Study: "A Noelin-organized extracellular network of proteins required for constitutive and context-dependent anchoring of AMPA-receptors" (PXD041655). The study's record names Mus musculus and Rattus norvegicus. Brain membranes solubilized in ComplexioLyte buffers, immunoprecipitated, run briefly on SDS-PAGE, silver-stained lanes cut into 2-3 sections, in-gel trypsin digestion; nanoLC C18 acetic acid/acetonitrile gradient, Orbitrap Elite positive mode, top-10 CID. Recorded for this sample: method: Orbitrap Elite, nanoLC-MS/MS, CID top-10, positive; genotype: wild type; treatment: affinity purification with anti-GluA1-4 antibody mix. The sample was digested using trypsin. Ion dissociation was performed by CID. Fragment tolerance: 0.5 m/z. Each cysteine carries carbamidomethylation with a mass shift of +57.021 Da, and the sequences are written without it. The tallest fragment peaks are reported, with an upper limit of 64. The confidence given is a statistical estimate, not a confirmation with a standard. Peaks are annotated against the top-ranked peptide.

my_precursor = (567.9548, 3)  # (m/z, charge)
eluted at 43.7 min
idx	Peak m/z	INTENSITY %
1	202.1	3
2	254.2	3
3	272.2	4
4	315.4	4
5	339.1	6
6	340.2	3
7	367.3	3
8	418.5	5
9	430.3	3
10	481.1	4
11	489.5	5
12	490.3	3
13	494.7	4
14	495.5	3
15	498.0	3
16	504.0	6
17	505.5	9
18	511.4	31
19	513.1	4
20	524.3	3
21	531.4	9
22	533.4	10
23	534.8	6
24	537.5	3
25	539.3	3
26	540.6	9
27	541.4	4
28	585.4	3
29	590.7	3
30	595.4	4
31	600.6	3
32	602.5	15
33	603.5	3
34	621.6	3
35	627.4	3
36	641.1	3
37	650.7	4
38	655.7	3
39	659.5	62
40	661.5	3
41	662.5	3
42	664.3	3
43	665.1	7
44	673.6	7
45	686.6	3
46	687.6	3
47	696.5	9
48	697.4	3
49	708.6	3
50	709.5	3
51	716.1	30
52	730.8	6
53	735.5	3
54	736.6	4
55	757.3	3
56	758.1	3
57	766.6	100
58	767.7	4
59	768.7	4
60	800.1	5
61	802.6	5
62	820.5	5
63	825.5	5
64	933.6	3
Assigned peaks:
| m/z | ion |
|---|---|
| 418.5 | y4 |
| 533.4 | y5 |
| 696.5 | y6 |
| 825.5 | y7 |
| 531.4 | y9^2 |
| 602.5 | y11^2 |
| 659.5 | y12^2 |
| 716.1 | y13^2 |
| 766.6 | y14^2 |
| 511.4 | y14^3 |
| 272.2 | b3 |
| 505.5 | y14-18^3 |
| 697.4 | y6 isotope |
Peptide call: GITINAAHVEYS[Formyl]TAAR
Conf.: more likely than not
Next best: GITINAAHVEYST[Formyl]AAR - less likely
These differ only in where the modification sits.